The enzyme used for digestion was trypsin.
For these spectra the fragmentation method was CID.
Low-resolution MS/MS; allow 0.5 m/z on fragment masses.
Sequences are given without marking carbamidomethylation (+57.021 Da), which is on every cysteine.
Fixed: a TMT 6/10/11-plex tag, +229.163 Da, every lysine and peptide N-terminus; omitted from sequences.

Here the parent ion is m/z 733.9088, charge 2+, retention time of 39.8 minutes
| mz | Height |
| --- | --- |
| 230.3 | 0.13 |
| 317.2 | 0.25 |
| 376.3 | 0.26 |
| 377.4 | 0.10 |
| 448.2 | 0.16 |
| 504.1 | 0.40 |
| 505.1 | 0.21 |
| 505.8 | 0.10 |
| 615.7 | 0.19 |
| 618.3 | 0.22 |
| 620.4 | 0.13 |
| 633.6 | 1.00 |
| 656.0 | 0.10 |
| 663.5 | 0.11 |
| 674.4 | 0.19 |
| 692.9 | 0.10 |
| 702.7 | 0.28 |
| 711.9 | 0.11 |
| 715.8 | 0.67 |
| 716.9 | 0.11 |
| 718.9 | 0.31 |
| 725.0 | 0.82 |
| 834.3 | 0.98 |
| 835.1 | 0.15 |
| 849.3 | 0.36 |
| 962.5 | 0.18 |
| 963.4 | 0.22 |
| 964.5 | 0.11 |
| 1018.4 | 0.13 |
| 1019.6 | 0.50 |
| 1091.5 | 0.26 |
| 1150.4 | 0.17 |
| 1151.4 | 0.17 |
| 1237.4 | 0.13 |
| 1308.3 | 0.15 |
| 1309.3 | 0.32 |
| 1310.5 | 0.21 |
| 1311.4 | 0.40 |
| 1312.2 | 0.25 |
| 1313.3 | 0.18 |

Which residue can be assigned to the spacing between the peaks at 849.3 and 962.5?
It works out to 113.2, which fits leucine or isoleucine (L/I) (residue mass 113.1).

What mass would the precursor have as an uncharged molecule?
Result 1465.803 Da; calc: (m/z − 1.00728) × 2.

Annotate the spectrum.
376.3 y1 +K
504.1 y3 +GA
633.6 y4 +E
849.3 y6 +TD
962.5 y7 +L
1150.4 y9 +ST
317.2 b1 +S
618.3 b4 +STL
834.3 b6 +TD
963.4 b7 +E
1091.5 b9 +GA
725.0 precursor-H2O++
835.1 b6 13C
964.5 b7 13C

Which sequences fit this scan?
SSTLTDEGAK [near certain, 99%]

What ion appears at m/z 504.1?
m/z 504.1 is labelled y3, which refers to the last 3 residues (GAK), charge 1+.